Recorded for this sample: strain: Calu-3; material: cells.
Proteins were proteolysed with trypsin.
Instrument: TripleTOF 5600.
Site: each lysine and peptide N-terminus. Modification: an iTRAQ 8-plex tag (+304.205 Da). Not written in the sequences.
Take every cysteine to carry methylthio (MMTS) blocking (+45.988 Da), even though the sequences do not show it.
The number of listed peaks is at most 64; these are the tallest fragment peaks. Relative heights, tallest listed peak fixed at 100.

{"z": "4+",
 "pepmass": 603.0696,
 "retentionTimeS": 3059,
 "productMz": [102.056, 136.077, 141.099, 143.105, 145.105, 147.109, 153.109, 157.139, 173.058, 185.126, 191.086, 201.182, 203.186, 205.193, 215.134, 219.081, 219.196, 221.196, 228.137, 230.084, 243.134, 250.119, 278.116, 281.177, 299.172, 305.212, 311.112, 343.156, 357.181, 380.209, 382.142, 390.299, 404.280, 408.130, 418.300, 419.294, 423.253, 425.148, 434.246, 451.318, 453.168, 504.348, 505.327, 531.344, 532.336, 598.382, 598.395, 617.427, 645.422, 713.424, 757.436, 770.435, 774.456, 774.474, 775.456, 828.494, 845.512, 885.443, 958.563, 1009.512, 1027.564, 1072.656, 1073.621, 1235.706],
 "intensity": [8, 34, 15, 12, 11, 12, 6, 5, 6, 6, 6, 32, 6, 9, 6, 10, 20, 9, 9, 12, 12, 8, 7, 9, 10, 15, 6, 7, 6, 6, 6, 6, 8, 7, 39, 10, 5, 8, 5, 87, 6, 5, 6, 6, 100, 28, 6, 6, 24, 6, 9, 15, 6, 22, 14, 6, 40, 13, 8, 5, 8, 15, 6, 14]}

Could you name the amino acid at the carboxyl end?
Lysine, written K.

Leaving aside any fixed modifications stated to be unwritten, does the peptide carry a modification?
Yes. The peptide carries the following: oxidation on M9.

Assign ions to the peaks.
y1 (451.318) | y2 (598.382) | y3 (713.424) | y4 (770.435) | b1 (418.300) | b2 (532.336) | b3 (645.422) | b4 (774.474) | b5 (845.512) | b8 (1235.706) | y7-H2O (1009.512) | b4-NH3 (757.436) | a1 (390.299) | a2 (504.348) | a3 (617.427) | DG internal (173.058) | M[Oxidation]A-CO internal (191.086) | M[Oxidation]A internal (219.081) | NL internal (228.137) | LE internal (243.134) | NY-CO internal (250.119) | NY internal (278.116) | AIN internal (299.172) | NLE internal (357.181) | YM[Oxidation]A internal (382.142) | NYM[Oxidation] internal (425.148) | E immonium (102.056) | Y immonium (136.077) | whole tag (305.212)

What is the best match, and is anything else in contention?
  LNLEAINYM[Oxidation]AADGDFK, 99%

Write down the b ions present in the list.
b1, b2, b3, b4, b5 and b8.

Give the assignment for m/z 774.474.
The signal at m/z 774.474 corresponds to b4, namely the first 4 residues (LNLE), charge 1+.

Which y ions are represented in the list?
y1, y2, y3 and y4.